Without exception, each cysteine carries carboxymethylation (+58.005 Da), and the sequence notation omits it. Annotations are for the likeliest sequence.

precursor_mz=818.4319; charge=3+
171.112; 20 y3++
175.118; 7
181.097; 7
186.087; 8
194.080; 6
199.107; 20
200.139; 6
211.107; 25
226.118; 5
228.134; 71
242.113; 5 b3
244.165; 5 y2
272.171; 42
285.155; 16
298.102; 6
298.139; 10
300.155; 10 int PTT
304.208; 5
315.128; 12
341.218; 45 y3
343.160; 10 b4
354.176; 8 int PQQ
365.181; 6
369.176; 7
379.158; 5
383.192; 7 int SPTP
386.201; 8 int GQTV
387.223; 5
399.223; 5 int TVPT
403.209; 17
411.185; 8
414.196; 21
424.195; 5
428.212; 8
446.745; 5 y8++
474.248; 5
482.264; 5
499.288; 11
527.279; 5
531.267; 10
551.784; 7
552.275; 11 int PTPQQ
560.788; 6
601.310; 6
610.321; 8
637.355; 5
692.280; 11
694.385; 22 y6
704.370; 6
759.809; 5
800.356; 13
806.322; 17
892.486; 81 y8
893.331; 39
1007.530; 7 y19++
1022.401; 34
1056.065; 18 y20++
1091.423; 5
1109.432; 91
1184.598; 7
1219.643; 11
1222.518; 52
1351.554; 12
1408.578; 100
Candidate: GSPTPPSPRPTTGQTVPTPQQPPK
Certainty: 90%
Next best: none close
Modified residues: none
Monoisotopic mass: 2452.2710 Da
Precursor mass error: +1.2 ppm
Bond coverage: 7 of 23
Source protein: Protein piccolo (PCLO, F7GR19)
Precursor neutral mass: 2452.274 Da
Residues the ladder does not order: G1-P3, P6-V16, P17-T18, P19-Q21, P23-K24
Another precursor seems to contribute: VQGELSESNCGAMPR/2 at m/z 818.36, with y1 175.12, b2 228.13, y2 272.17, b3 285.16, y3 403.21, b4 414.20, y4 474.25, b5 527.28, y5 531.27, y6 692.28, y7 806.32, y9 1022.40, y10 1109.43, y11 1222.52, y12 1351.55, y13 1408.58

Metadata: Species in the dataset: Callithrix jacchus and Mus musculus. Proteins were cut into peptides with trypsin. Note that the data were acquired on Q Exactive HF-X with HCD fragmentation.